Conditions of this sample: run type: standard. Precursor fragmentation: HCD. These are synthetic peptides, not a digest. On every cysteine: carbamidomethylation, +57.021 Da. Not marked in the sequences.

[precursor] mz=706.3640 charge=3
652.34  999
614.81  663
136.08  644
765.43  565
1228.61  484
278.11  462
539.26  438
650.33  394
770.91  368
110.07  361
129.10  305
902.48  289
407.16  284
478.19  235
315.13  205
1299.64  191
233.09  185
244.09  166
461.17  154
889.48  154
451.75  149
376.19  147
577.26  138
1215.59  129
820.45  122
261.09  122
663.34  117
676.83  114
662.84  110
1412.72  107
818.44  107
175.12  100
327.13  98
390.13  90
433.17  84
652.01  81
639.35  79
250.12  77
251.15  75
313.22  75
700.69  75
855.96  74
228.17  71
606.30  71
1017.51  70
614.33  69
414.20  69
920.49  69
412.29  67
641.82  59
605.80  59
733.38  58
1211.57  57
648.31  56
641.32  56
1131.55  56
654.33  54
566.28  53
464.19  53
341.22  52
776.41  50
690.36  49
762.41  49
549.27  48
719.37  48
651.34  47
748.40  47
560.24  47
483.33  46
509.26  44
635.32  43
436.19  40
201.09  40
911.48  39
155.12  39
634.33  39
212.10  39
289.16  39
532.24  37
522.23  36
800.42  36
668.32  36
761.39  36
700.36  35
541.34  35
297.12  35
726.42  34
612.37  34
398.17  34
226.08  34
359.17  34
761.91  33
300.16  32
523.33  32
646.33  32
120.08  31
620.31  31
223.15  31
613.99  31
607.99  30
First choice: YNEAVKLAPNDHLLYSNR
How sure: confident, 99%
Mods: none
Elemental formula: C94H145N27O29
Bond coverage: 17 of 17
Precursor neutral mass: 2116.070 Da
Order not shown by the fragments: none
What each peak is: Imm-H = 110.07 | Imm-Y = 136.08 | y1 = 175.12 | EA internal = 201.09 | PN internal = 212.10 | HL-CO internal = 223.15 | NE-H2O internal = 226.08 | VK internal = 228.17 | NE internal = 244.09 | a2 = 250.12 | HL internal = 251.15 | b2-NH3 = 261.09 | b2 = 278.11 | y2 = 289.16 | NEA-H2O internal = 297.12 | EAV internal = 300.16 | KLA internal = 313.22 | NEA internal = 315.13 | PND internal = 327.13 | y3-NH3 = 359.17 | y3 = 376.19 | b3-NH3 = 390.13 | APND internal = 398.17 | b3 = 407.16 | AVKL internal = 412.29 | NEAV internal = 414.20 | y7^2 = 451.75 | b4-NH3 = 461.17 | PNDH internal = 464.19 | b4 = 478.19 | y8^2 = 509.26 | y4-NH3 = 522.23 | y4 = 539.26 | a5 = 549.27 | b5-NH3 = 560.24 | y9^2 = 566.28 | b5 = 577.26 | y10-H2O^2 = 605.80 | y10-NH3^2 = 606.30 | y16^3 = 613.99 | y10^2 = 614.81 | y5-H2O = 634.33 | y5-NH3 = 635.32 | y11-H2O^2 = 641.32 | y11-H2O^2 M+1 = 641.82 | y11^2 = 650.33 | y17^3 = 652.01 | y5 = 652.34 | b12-NH3^2 = 668.32 | b12^2 = 676.83 | PNDHLL internal = 690.36 | prec-H2O^3 = 700.36 | prec-NH3^3 = 700.69 | b13^2 = 733.38 | y6-NH3 = 748.40 | y13-H2O^2 = 761.91 | y13-H2O^2 M+1 = 762.41 | y6 = 765.43 | y13^2 = 770.91 | b7-H2O = 800.42 | b7 = 818.44 | y14^2 = 820.45 | y15^2 = 855.96 | b8 = 889.48 | y7 = 902.48 | y16-H2O^2 = 911.48 | y16^2 = 920.49 | y8 = 1017.51 | y9 = 1131.55 | y10-NH3 = 1211.57 | b11 = 1215.59 | y10 = 1228.61 | y11 = 1299.64 | y12 = 1412.72